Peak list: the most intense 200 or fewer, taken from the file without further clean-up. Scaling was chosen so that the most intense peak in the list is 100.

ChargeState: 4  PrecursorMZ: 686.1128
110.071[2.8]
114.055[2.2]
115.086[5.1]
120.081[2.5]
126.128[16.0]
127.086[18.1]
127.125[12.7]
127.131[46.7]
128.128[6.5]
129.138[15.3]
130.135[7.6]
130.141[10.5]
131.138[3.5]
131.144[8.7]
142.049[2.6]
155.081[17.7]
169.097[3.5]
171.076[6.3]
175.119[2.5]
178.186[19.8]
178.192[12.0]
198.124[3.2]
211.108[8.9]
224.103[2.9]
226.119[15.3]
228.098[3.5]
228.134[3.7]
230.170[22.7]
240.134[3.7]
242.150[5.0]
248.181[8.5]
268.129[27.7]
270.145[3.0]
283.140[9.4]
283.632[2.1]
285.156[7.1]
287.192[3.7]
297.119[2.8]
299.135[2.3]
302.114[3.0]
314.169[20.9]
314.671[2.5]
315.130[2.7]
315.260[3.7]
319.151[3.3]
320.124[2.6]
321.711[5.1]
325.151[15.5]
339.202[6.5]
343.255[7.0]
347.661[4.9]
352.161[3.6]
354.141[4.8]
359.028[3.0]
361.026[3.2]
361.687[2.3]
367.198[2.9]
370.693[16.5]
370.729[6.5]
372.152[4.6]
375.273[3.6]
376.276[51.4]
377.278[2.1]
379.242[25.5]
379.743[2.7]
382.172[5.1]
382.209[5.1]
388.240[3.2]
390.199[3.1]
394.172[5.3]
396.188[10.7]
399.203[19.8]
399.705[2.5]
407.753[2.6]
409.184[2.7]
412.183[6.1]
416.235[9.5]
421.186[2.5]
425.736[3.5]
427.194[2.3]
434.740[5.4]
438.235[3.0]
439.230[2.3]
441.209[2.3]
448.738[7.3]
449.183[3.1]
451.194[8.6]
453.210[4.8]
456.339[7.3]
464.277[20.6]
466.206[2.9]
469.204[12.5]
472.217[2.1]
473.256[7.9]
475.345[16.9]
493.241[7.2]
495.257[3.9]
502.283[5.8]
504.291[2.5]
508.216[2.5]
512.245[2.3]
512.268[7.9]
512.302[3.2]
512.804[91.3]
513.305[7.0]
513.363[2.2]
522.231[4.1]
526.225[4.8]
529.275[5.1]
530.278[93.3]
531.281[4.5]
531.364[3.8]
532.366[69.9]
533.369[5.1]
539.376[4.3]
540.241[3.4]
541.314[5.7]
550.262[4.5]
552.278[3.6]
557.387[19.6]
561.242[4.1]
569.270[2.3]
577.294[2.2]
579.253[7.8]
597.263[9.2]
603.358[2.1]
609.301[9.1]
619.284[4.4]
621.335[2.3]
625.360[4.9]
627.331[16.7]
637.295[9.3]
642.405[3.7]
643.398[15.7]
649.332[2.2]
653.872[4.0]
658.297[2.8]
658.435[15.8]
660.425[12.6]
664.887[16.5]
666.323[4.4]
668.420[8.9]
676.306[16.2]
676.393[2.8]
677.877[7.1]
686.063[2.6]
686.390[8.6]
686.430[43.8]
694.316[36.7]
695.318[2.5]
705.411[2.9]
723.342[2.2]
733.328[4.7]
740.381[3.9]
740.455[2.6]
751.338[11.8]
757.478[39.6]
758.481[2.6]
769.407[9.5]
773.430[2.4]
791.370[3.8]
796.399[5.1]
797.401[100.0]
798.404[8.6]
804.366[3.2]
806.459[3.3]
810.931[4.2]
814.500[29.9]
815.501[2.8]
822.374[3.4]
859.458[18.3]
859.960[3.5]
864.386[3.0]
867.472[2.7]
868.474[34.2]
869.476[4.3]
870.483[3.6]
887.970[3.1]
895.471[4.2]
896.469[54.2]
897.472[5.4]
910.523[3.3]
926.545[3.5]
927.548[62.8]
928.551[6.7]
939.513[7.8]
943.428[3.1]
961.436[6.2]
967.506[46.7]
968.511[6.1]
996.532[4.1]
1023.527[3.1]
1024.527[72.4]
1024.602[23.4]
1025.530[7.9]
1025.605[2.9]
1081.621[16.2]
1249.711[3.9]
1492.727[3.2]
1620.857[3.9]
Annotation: 376.276 = y1 +K(tmt), 475.345 = y2 +V, 532.366 = y3 +G, 660.425 = y4 +Q, 757.478 = y5 +P, 379.242 = y5^2+, 814.500 = y6 +G, 407.753 = y6^2+, 927.548 = y7 +P(ox), 464.277 = y7^2+, 1024.602 = y8 +P, 512.804 = y8^2+, 1081.621 = y9 +G, 541.314 = y9^2+, 1249.711 = y11 +PA, 625.360 = y11^2+, 653.872 = y12^2+ +G, 1620.857 = y16, 810.931 = y16^2+, 859.458 = y17^2+ +P, 887.970 = y18^2+ +G, 287.192 = b1 +(tmt)-G, 416.235 = b2 +E, 473.256 = b3 +G, 530.278 = b4 +G, 627.331 = b5 +P, 740.381 = b6 +P(ox), 797.401 = b7 +G, 896.469 = b8 +V, 967.506 = b9 +A, 1024.527 = b10 +G, 1492.727 = b16, 643.398 = y4-17, 740.455 = y5-17, 370.729 = y5-17^2+, 910.523 = y7-17, 504.291 = y8-17^2+, 512.268 = b4-18, 388.240 = a2, 502.283 = a4, 769.407 = a7, 868.474 = a8, 939.513 = a9, 996.532 = a10, 127.086 = internal GP-28, 155.081 = internal GP, 169.097 = internal PA, 171.076 = internal P(ox)G, 198.124 = internal PQ-28, 211.108 = internal PP(ox), 226.119 = internal PQ, 228.098 = internal P(ox)GG, 228.134 = internal GVA, 268.129 = internal GPP(ox), 270.145 = internal P(ox)GV, 283.140 = internal GPQ, 285.156 = internal QGV, 299.135 = internal GSGP, 315.130 = internal P(ox)GGS, 325.151 = internal GGPP(ox), 367.198 = internal PP(ox)GV, 372.152 = internal P(ox)GGSG, 382.209 = internal PQGV, 396.188 = internal P(ox)GPQ, 412.183 = internal PP(ox)GGS, 438.235 = internal PP(ox)GVA, 453.210 = internal P(ox)GPQG, 469.204 = internal PP(ox)GGSG, 493.241 = internal PP(ox)GPQ, 495.257 = internal PP(ox)GVAG, 550.262 = internal PP(ox)GPQG, 552.278 = internal P(ox)GPQGV, 230.170 = intact tag, 126.128 = tag reporter, 127.125 = tag reporter, 127.131 = tag reporter, 128.128 = tag reporter, 129.138 = tag reporter, 130.135 = tag reporter, 130.141 = tag reporter, 131.138 = tag reporter, 131.144 = tag reporter, 377.278 = y1 iso1, 379.743 = y5^2+ iso1, 513.305 = y8^2+ iso1, 531.281 = b4 iso1, 533.369 = y3 iso1, 758.481 = y5 iso1, 798.404 = b7 iso1, 815.501 = y6 iso1, 859.960 = y17^2+ iso1, 869.476 = a8 iso1, 870.483 = a8 iso2, 897.472 = b8 iso1, 928.551 = y7 iso1, 968.511 = b9 iso1, 1025.530 = b10 iso1, 1025.605 = y8 iso1
Peptide call: (tmt)-GEGGPP(ox)GVAGPP(ox)GGSGPAGPP(ox)GPQGVK(tmt)
Estimated confidence: fair
Precursor neutral mass: 2740.422 Da

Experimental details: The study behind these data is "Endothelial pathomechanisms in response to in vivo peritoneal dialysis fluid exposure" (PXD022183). Source organism: Homo sapiens. The proteins were cleaved with trypsin. The fragmentation method was HCD, and the measurements were made on Q Exactive.